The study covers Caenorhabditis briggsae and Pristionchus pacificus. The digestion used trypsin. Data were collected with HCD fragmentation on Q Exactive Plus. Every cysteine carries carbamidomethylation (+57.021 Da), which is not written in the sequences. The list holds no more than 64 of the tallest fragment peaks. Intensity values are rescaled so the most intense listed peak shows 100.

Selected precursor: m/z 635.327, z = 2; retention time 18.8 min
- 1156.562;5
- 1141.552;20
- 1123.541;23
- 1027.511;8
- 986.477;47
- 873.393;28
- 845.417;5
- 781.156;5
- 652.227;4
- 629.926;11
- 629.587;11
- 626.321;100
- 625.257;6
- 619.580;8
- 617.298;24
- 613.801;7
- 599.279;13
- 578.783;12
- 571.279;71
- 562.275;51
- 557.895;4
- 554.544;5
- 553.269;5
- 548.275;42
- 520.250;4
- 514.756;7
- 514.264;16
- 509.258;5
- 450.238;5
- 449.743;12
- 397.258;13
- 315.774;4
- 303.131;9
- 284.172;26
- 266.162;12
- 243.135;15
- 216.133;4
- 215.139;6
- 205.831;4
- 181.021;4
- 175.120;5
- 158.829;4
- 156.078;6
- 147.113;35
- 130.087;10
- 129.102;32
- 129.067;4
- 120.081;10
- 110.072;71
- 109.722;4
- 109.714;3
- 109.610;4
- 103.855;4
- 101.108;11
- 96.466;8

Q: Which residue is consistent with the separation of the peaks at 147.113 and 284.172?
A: Taking the difference yields 137.059, in agreement with histidine (H), residue mass 137.059.

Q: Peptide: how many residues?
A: 10 amino acid residues.

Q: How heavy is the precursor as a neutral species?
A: Applying (m/z − 1.00728) × 2 yields 1268.639 Da.

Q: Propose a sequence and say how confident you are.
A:
1. IEESREELHK	0.99

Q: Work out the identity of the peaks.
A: y(1) = 147.113 | y(2) = 284.172 | y(3) = 397.258 | y(7)^2 = 449.743 | y(8) = 1027.511 | y(8)^2 = 514.264 | y(9) = 1156.562 | y(9)^2 = 578.783 | b(2) = 243.135 | b(7) = 873.393 | b(8) = 986.477 | b(9) = 1123.541 | b(9)^2 = 562.275 | y(1)-H2O = 129.102 | y(1)-NH3 = 130.087 | y(2)-H2O = 266.162 | b(9)-H2O^2 = 553.269 | a(2) = 215.139 | precursor-H2O^2 = 626.321 | imm K = 101.108 | imm H = 110.072

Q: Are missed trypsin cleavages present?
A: 1, after R5.

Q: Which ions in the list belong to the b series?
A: b2, b7, b8 and b9.

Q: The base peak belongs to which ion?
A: The ion at m/z 626.321 is precursor-H2O^2, corresponding to the whole peptide after loss of water.